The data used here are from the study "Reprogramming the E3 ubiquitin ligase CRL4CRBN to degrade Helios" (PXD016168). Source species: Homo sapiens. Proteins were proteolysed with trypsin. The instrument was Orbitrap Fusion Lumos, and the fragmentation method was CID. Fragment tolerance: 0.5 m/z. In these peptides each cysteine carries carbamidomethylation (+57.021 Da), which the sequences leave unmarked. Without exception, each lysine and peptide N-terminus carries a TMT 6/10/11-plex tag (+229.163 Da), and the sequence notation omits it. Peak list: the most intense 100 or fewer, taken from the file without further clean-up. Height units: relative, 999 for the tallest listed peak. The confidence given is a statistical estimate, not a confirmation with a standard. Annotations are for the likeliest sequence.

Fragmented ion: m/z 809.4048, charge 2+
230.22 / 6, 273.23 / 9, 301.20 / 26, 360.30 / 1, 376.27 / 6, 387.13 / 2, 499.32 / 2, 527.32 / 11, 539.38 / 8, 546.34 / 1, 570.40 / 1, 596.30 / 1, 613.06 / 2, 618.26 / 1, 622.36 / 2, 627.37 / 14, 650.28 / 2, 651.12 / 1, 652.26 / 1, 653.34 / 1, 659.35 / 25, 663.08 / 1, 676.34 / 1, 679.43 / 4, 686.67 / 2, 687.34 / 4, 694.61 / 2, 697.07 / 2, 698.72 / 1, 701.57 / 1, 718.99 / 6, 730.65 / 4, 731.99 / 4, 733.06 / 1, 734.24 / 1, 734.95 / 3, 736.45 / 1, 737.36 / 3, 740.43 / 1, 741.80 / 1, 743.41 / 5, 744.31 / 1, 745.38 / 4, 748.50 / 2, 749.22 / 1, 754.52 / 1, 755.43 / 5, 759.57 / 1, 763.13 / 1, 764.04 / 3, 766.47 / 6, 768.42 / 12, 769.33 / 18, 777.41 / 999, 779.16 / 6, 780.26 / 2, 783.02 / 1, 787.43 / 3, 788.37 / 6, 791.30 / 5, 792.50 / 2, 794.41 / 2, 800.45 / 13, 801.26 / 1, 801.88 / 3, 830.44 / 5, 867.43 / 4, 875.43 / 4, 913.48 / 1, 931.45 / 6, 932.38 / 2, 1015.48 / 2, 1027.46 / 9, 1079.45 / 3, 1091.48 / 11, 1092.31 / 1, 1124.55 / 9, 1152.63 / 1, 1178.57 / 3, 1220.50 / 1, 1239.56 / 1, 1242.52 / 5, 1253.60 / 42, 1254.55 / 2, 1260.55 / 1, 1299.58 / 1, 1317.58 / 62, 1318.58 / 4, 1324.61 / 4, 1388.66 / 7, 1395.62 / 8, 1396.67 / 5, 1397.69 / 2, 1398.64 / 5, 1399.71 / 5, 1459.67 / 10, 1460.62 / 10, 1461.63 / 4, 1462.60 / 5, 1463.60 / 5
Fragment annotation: 1317.58 y(9), 301.20 b(1), 1318.58 y(9) M+1
Leading candidate: APECTSGM(ox)YK
Match probability: 60%
Could also be: none of these - 40%
Neutral mass: 1616.795 Da